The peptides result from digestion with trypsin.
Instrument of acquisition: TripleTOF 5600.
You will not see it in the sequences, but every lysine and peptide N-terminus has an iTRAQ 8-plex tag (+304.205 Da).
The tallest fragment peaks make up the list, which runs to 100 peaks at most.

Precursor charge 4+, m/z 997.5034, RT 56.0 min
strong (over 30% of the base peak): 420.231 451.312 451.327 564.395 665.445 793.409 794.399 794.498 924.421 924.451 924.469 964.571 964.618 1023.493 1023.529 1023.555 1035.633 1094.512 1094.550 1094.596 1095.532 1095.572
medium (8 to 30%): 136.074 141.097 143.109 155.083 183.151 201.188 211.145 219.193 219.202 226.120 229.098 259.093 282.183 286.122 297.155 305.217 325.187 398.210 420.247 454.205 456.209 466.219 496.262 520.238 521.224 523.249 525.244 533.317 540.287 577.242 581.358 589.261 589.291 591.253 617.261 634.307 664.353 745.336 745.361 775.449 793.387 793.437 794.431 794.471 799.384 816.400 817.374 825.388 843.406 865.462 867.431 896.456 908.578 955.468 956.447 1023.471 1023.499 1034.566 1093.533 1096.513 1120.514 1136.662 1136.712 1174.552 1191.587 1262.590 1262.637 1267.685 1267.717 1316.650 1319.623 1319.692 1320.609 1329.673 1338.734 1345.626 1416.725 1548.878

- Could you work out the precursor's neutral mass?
  (m/z − 1.00728) × 4 = 3985.984 Da.

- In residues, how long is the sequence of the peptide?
  33 amino acid residues.

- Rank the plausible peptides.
  DIMEMVAPAGPMYQAGTLSGNPLAMTAGIETLK
Match probability: 99%
Also possible: none found

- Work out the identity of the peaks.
  - b7, 1094.550
- b4, 793.409
- y1, 451.312
- b5, 924.451
- y4, 794.498
- b6, 1023.529
- y7, 1035.633
- y2, 564.395
- y3, 665.445
- b9, 1262.637
- b2, 533.317
- y8, 1136.662
- y9, 1267.717
- internal GPM, 286.122
- b1, 420.247
- b3, 664.353
- b11, 1416.725
- b8, 1191.587
- internal APAG, 297.155
- internal PMYQA, 591.253
- y12, 1548.878
- internal NPL, 325.187
- imm. Y, 136.074
- y10, 1338.734

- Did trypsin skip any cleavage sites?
  The peptide contains none.

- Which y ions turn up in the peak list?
  y1, y2, y3, y4, y7, y8, y9, y10 and y12.